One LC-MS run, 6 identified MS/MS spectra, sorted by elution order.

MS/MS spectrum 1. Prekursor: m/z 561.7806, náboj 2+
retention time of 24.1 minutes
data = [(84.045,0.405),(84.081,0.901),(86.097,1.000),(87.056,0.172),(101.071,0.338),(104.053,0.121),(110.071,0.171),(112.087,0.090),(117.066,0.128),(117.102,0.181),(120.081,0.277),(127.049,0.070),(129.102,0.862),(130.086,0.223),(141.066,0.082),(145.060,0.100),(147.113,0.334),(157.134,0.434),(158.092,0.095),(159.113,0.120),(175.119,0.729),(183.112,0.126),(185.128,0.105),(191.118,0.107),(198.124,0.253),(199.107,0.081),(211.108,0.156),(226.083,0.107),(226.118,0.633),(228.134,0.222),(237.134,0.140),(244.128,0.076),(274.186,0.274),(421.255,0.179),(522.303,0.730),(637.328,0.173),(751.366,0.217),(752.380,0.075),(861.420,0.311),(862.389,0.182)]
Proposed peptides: {"GSVQNDTFVR": 0.99}
Mass error: +0.1 ppm; Matched intensity: 46%; Backbone bonds with an ion: 8 of 9; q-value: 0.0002; Neutral mass: 1121.547 Da
Assignments:
- Imm-Q-NH3, 84.045
- Imm-N, 87.056
- Imm-Q, 101.071
- Imm-R-NH3, 112.087
- a2, 117.066
- Imm-F, 120.081
- b2-H2O, 127.049
- b2, 145.060
- y1-NH3, 158.092
- y1, 175.119
- b3-H2O, 226.118
- b3, 244.128
- y2, 274.186
- y3, 421.255
- y4, 522.303
- y5, 637.328
- y6, 751.366
- y7-H2O, 861.420

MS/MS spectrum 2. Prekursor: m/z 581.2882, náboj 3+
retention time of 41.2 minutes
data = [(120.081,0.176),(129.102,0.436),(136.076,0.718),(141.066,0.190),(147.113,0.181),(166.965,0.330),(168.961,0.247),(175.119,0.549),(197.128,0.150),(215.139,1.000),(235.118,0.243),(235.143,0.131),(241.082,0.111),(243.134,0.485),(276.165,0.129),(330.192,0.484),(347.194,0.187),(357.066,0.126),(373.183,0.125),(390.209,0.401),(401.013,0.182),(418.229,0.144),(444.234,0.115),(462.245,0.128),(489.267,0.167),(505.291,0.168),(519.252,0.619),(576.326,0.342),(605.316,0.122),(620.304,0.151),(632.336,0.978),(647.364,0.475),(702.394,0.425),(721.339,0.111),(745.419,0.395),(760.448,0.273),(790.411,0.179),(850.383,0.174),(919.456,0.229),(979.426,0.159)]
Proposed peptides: {"HPINYNEEILENTR": 0.99}
Mass error: -0.2 ppm; Matched intensity: 57%; Backbone bonds with an ion: 8 of 13; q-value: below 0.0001; Neutral mass: 1740.843 Da
Assignments:
- Imm-Y, 136.076
- y1, 175.119
- int(EI-CO), 215.139
- b2, 235.118
- int(EI), 243.134
- y2, 276.165
- b3-H2O, 330.192
- y3-NH3, 373.183
- y3, 390.209
- b4-H2O, 444.234
- b4, 462.245
- y4, 519.252
- y5, 632.336
- b6-H2O, 721.339
- y6, 745.419
- b7-H2O, 850.383
- b8-H2O, 979.426

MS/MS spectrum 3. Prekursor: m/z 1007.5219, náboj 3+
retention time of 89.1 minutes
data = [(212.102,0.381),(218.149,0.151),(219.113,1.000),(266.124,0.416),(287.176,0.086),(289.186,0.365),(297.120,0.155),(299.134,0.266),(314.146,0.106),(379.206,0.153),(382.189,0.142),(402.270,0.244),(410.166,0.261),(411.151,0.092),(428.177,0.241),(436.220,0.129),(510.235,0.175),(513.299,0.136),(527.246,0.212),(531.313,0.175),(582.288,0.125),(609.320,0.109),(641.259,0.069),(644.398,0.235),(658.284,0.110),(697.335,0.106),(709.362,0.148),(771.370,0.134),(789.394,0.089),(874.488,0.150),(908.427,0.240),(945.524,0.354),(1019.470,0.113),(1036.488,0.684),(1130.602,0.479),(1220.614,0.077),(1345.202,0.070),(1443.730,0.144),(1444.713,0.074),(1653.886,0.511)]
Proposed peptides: {"FALPNSEVMIHQPLGGAQGQATEIEIAAK": 0.90}
Mass error: +0.1 ppm; Matched intensity: 67%; Backbone bonds with an ion: 11 of 28; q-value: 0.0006; Neutral mass: 3019.544 Da
Assignments:
- int(PN), 212.102
- y2, 218.149
- b2, 219.113
- int(HQ), 266.124
- y3, 289.186
- int(PNS), 299.134
- int(QGQ), 314.146
- int(IHQ), 379.206
- int(MIH), 382.189
- y4, 402.270
- int(PNSE), 428.177
- y5-H2O, 513.299
- int(PNSEV), 527.246
- y5, 531.313
- y6, 644.398
- int(PNSEVM), 658.284
- y8, 874.488
- y9, 945.524
- y11, 1130.602
- y15, 1443.730
- y17, 1653.886

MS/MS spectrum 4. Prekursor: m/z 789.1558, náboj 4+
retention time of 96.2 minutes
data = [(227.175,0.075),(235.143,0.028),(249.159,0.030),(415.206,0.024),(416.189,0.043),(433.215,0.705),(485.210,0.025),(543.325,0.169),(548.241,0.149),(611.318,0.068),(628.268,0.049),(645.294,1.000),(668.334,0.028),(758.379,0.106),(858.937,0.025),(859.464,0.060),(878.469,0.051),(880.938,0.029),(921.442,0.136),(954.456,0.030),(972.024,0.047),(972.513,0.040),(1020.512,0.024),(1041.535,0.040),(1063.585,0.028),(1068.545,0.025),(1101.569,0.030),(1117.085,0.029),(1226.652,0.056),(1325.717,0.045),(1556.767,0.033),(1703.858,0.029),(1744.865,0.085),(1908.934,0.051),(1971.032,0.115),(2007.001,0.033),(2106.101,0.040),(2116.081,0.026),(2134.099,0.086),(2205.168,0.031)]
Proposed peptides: {"LIFGFSQDGKPLREDGPIYVYLPDGSNR": 0.90}
Mass error: +0.3 ppm; Matched intensity: 73%; Backbone bonds with an ion: 8 of 27; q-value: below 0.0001; Neutral mass: 3152.594 Da
Assignments:
- b2, 227.175
- y4-H2O, 415.206
- y4-NH3, 416.189
- y4, 433.215
- y5, 548.241
- int(PLRED), 611.318
- y6-NH3, 628.268
- y6, 645.294
- int(PLREDG), 668.334
- y7, 758.379
- y8, 921.442
- y9, 1020.512
- b20²⁺, 1117.085
- b18, 1971.032
- a19, 2106.101
- b19-H2O, 2116.081
- b19, 2134.099

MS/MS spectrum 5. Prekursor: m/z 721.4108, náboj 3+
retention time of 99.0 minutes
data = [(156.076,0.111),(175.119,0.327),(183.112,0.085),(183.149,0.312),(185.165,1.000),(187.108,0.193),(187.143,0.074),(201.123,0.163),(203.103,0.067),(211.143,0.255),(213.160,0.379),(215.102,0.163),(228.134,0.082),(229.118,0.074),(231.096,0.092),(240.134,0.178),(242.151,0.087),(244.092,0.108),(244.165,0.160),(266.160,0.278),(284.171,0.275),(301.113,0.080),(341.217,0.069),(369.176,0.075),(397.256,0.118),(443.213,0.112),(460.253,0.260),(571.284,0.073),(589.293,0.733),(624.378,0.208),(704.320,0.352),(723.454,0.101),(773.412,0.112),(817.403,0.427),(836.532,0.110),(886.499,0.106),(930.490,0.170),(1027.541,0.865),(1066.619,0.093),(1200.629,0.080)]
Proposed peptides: {"VLQGDIKDQVTELVNLLHK": 0.90}
Mass error: -0.0 ppm; Matched intensity: 32%; Backbone bonds with an ion: 8 of 18; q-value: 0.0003; Neutral mass: 2161.211 Da
Assignments:
- a2, 185.165
- b2, 213.160
- y2-H2O, 266.160
- y2, 284.171
- int(QGD), 301.113
- b3, 341.217
- y3, 397.256
- y5, 624.378
- y6, 723.454
- y7, 836.532
- y9, 1066.619
Further peaks fit a co-eluting peptide: IVETSFMGVTAPLIDEGVER/3 at m/z 721.70, with y1 175.119, y4 460.253, y5 589.293, y6 704.320, y7 817.403, y8 930.490, y9 1027.541

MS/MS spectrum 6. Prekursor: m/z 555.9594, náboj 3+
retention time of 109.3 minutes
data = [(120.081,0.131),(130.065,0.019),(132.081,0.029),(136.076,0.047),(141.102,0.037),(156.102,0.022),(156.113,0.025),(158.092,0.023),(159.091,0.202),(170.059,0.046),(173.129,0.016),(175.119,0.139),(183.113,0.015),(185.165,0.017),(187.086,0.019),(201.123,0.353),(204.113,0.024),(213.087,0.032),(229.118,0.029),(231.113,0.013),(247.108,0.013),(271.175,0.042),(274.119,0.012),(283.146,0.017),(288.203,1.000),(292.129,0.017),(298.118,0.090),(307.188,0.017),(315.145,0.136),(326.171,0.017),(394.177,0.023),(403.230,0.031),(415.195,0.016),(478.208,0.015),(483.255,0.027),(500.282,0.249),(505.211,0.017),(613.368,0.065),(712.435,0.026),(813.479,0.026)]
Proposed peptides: {"DIWQYFTVLPDIR": 0.99}
Mass error: +0.1 ppm; Matched intensity: 85%; Backbone bonds with an ion: 9 of 12; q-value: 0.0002; Neutral mass: 1664.856 Da
Assignments:
- Imm-F, 120.081
- Imm-Y, 136.076
- y1-NH3, 158.092
- Imm-W, 159.091
- y1, 175.119
- a2, 201.123
- int(PD), 213.087
- b2, 229.118
- y2-NH3, 271.175
- y2, 288.203
- int(QY), 292.129
- y5²⁺, 307.188
- int(WQ), 315.145
- int(LPD), 326.171
- y3, 403.230
- b3, 415.195
- int(WQY), 478.208
- y4-NH3, 483.255
- y4, 500.282
- y5, 613.368
- y6, 712.435
- y7, 813.479

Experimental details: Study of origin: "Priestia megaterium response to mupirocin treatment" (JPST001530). Taxonomy: Priestia megaterium NBRC 15308 = ATCC 14581. Sample conditions: strain: NBRC 15308 (ATCC 14581). The proteins had been digested by trypsin. Acquisition instrument: Q Exactive.